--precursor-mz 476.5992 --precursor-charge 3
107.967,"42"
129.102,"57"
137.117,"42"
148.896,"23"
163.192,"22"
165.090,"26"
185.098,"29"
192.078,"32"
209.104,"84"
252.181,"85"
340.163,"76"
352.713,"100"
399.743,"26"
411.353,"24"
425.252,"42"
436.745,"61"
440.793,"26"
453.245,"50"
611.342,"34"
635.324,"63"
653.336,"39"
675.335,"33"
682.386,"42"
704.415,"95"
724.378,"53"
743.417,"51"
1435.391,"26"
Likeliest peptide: K[Label:13C(6)15N(2)]PASSSSAPQNIPK[Label:13C(6)15N(2)], toss-up
Observed mass: 1426.776 Da
Explained peaks: y2 = 252.18, y6 = 704.42, y6^2 = 352.71, b7 = 653.34, b8 = 724.38, y1-18 = 137.12, b7-18 = 635.32, internal-PQN = 340.16, internal-PQNI = 453.25

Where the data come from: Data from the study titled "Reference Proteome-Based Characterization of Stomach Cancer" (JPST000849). The biological material was derived from Homo sapiens. The sample: strain: MKN-45; material: cells; health: stomach cancer; fraction: fraction 7. Digest: trypsin. Acquisition details: instrument Q Exactive, fragmentation HCD.